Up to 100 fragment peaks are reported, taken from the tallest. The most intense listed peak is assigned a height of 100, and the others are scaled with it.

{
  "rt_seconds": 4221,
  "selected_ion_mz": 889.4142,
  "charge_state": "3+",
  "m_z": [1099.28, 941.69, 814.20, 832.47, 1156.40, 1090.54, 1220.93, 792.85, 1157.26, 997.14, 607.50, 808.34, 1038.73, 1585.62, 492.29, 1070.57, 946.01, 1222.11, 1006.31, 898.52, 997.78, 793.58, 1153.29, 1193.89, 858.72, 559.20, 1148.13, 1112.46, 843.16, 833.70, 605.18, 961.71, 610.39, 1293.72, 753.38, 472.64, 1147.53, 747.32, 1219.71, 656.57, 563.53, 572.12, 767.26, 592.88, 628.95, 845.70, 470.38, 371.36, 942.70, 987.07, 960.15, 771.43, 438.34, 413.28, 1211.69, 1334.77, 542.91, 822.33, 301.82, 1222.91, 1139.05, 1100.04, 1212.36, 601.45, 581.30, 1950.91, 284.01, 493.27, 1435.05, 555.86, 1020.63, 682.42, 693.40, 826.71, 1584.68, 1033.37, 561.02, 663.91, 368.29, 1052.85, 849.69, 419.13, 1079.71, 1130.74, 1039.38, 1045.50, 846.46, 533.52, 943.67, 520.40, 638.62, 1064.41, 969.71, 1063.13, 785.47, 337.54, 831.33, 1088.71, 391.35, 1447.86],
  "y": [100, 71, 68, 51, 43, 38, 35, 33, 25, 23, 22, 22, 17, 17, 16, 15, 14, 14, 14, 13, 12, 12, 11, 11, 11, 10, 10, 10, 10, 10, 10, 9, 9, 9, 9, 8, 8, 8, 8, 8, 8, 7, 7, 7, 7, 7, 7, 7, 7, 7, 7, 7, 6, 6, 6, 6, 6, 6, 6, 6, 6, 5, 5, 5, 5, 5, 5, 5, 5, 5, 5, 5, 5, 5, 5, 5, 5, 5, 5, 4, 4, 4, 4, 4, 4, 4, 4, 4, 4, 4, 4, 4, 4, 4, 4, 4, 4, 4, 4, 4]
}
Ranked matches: {"LLKDGEEPTVYSDEEEPKDESTR": "99%"}
Monoisotopic mass: 2665.2243 Da; Mass error: -1.3 ppm; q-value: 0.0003
Peak assignments: 492.29: y4; 607.50: y5; 368.29: y6^2+; 832.47: y7; 961.71: y8; 1090.54: y9; 1219.71: y10; 610.39: y10^2+; 1334.77: y11; 1584.68: y13; 792.85: y13^2+; 941.69: y16^2+; 1006.31: y17^2+; 1070.57: y18^2+; 1099.28: y19^2+; 1156.40: y20^2+; 1220.93: y21^2+; 814.20: y21^3+; 470.38: b4; 656.57: b6; 785.47: b7; 1447.86: b13; 997.14: y17-H2O^2+; 1147.53: y20-H2O^2+; 493.27: y4 M+1

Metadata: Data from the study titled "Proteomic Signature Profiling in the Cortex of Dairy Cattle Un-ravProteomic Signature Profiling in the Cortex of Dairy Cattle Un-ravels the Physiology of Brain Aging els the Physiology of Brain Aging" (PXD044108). The sample analysed here came from Bos taurus. Conditions of this sample: material: brain cortex; health: healthy; treatment: aged (16-24 years). Enzyme used for proteolysis: trypsin. These are CID spectra acquired on LTQ Orbitrap. The fragment scans are low resolution (about ±0.5 m/z).